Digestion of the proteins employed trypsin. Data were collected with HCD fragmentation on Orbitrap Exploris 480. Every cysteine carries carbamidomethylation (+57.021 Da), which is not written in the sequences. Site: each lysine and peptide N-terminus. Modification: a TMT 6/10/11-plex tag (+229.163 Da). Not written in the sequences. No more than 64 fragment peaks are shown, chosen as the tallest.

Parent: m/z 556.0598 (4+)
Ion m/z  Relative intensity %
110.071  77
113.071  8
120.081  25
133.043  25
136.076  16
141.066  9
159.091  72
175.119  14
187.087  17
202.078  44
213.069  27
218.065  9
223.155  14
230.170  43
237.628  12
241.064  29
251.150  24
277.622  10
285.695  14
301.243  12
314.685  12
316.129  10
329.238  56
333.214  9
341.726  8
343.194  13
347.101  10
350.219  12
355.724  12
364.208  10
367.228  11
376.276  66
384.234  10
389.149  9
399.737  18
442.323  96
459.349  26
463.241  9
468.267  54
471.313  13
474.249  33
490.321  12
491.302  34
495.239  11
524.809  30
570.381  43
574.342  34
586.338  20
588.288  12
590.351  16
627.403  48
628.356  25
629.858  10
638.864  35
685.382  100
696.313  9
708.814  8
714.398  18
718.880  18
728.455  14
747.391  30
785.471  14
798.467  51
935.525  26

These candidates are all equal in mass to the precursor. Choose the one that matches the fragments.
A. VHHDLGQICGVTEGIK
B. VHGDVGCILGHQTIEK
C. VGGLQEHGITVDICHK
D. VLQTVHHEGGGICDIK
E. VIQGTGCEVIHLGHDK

Chosen: E (VIQGTGCEVIHLGHDK). b and y ions matched in the spectrum: 2 for A, 3 for B, 2 for C, 4 for D and 21 for E.

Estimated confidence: very strong, 99%
Labelled peaks: 376.276 [y1 +K], 491.302 [y2 +D], 628.356 [y3 +H], 314.685 [y3^2+], 685.382 [y4 +G], 343.194 [y4^2+], 798.467 [y5 +L], 399.737 [y5^2+], 935.525 [y6 +H], 468.267 [y6^2+], 524.809 [y7^2+ +I], 574.342 [y8^2+ +V], 638.864 [y9^2+ +E], 718.880 [y10^2+ +C], 747.391 [y11^2+ +G], 329.238 [b1 +V], 442.323 [b2 +I], 570.381 [b3 +Q], 627.403 [b4 +G], 728.455 [b5 +T], 785.471 [b6 +G], 629.858 [y9-18^2+], 301.243 [a1], 223.155 [internal-IH-28], 251.150 [internal-IH], 347.101 [internal-GCE], 350.219 [internal-VIH], 389.149 [internal-CEV], 110.071 [immonium H], 133.043 [immonium C(cam)], 230.170 [whole tag]